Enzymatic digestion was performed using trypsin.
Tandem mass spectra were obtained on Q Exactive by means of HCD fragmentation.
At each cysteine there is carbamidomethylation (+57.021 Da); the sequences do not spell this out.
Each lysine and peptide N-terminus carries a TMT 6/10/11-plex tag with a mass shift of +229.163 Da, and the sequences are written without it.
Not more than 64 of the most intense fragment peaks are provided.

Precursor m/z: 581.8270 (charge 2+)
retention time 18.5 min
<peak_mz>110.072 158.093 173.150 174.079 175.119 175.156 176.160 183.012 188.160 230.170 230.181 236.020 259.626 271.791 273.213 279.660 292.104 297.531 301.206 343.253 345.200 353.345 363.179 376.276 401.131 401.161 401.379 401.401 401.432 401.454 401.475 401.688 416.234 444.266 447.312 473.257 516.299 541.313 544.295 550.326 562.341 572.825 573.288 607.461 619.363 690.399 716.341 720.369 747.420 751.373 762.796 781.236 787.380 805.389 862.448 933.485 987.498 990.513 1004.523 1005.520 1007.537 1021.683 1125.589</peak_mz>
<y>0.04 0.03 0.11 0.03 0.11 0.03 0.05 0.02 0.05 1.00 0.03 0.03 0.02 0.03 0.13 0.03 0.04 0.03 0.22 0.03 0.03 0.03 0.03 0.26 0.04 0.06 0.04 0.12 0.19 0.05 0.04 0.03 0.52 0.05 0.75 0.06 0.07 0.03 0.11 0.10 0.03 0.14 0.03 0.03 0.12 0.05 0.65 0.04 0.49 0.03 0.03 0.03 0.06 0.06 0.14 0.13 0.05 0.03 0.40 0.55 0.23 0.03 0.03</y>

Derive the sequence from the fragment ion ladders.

The neutral mass calculated from the precursor m/z 581.8270 and charge 2+ is 1161.639 Da.

Here is the y series, read from the C-terminus and starting from water plus a proton (19.018):
y1 376.276: +357.258 = K(+229.16)
y2 447.312: +71.036 = A
y3 562.341: +115.029 = D
y4 619.363: +57.022 = G
y5 690.399: +71.036 = A
y6 747.420: +57.021 = G
y7 862.448: +115.028 = D
From the last y ion to the intact peptide (MH+): 300.20 = A with the terminal +229.16

The b ions, taken from the N-terminus, build up from a proton (1.007):
b1 301.206: +300.199 = A with the terminal +229.16
b2 416.234: +115.028 = D
b3 473.257: +57.023 = G
b4 544.295: +71.038 = A
b6 716.341: +172.046 = tentatively D + G, order unknown
b7 787.380: +71.039 = A
Gap from the last b ion to MH+ - H2O: 357.26 = K(+229.16)

The match is ADGAGDAK (calculated mass 1161.640 Da).

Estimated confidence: firm, 99%
Matched peaks: {"376.276": "y1", "447.312": "y2", "562.341": "y3", "619.363": "y4", "690.399": "y5", "747.420": "y6", "862.448": "y7", "301.206": "b1", "416.234": "b2", "473.257": "b3", "544.295": "b4", "716.341": "b6", "787.380": "b7", "273.213": "a1", "516.299": "a4", "572.825": "p-H2O++", "230.170": "cleaved tag"}